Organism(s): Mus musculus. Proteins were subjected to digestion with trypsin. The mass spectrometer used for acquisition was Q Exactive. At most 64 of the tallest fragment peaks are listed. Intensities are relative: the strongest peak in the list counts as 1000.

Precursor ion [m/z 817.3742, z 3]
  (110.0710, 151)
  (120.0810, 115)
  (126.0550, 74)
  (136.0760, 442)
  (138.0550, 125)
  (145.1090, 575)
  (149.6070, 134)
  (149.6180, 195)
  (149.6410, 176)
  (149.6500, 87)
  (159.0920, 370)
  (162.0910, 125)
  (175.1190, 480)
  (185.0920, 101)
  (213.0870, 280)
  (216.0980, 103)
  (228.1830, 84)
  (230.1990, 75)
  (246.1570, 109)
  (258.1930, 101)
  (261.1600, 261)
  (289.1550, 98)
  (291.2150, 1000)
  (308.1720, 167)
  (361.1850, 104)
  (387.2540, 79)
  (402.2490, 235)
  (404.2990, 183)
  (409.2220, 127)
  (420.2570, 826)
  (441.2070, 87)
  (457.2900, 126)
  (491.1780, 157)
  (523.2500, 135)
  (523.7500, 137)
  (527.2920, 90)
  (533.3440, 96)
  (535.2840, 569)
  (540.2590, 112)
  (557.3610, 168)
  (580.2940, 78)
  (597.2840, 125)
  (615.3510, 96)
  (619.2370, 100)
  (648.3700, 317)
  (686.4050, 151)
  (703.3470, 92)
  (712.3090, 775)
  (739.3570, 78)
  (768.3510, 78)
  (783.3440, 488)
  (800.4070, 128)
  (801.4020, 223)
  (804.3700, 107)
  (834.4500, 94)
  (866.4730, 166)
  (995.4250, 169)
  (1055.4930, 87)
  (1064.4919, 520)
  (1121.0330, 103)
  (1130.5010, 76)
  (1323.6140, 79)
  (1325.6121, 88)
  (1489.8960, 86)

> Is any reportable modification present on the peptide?
Yes, list an iTRAQ 4-plex tag on the N-terminus, deamidation on N16 and an iTRAQ 4-plex tag on K18.

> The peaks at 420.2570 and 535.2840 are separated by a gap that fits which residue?
A gap of 115.0270 fits asparagine (N) with deamidation, residue mass 115.0269.

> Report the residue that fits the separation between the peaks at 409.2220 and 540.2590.
gap=131.0370; residue=methionine (M); residue mass=131.0405

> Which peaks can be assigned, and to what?
| m/z | ion |
|---|---|
| 136.0760 | Imm-Y |
| 145.1090 | tag ion |
| 159.0920 | Imm-W |
| 185.0920 | int. PD-CO |
| 213.0870 | int. PD |
| 216.0980 | int. QS |
| 291.2150 | y1 |
| 308.1720 | b1 |
| 402.2490 | y2-H2O |
| 409.2220 | b2 |
| 420.2570 | y2 |
| 491.1780 | int. PDYD |
| 535.2840 | y3 |
| 540.2590 | b3 |
| 580.2940 | y8-H2O++ |
| 597.2840 | b4 |
| 619.2370 | int. PDYDQ |
| 648.3700 | y4 |
| 712.3090 | b5 |
| 783.3440 | b6 |
| 834.4500 | y5 |
| 995.4250 | b8 |

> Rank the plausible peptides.
(itraq4)-YTMGDAPDYDQSQWLN(deam)EK(itraq4), almost certain, 99%

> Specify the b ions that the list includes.
b1, b2, b3, b4, b5, b6 and b8.